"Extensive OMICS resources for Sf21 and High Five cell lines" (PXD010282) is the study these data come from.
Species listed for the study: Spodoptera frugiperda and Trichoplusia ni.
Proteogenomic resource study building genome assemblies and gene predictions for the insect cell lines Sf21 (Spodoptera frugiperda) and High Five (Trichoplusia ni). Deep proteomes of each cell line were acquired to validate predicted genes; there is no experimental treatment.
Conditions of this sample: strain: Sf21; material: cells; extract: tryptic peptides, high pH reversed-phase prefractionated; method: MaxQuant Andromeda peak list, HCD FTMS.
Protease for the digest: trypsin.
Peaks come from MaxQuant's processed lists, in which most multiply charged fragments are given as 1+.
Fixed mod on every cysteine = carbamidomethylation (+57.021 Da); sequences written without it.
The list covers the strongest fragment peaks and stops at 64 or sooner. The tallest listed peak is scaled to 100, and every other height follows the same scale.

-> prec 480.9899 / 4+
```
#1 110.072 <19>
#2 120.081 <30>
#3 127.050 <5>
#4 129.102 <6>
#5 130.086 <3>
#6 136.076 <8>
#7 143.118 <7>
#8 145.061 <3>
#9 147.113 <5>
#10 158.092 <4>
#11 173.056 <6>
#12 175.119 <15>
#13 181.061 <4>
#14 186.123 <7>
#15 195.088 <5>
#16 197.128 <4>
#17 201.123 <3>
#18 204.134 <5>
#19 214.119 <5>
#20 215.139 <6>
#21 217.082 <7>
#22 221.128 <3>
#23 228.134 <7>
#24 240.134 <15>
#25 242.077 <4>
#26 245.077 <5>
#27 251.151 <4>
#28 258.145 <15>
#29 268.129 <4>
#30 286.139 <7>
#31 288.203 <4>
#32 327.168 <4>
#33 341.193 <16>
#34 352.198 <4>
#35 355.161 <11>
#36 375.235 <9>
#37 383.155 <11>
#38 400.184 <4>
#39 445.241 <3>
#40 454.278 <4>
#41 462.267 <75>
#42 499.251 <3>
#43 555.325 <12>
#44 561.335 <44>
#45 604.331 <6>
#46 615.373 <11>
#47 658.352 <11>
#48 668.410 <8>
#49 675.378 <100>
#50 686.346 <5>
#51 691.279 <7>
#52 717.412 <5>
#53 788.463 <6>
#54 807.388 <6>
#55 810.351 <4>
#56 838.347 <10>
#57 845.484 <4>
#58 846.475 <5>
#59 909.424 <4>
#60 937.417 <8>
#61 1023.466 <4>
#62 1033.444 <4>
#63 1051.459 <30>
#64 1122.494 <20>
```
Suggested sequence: DEAHTHFVNAMLTLHGK [secure]
Mass error: -0.4 ppm; Explained intensity: 33%; Bonds covered: 12 of 16; Neutral mass: 1919.930 Da; Order taken from the database: D1-E2, A3-H6
Peaks accounted for:
110.072: H immonium
120.081: F immonium
129.102: y1-H2O
130.086: y1-NH3
147.113: y1
186.123: y2-H2O
204.134: y2
217.082: a2
245.077: b2
341.193: y3
352.198: internal TLH
454.278: y4
555.325: y5
668.410: y6
691.279: b6
810.351: a7
838.347: b7
909.424: a8
937.417: b8
1023.466: a9
1033.444: b9-H2O
1051.459: b9
1122.494: b10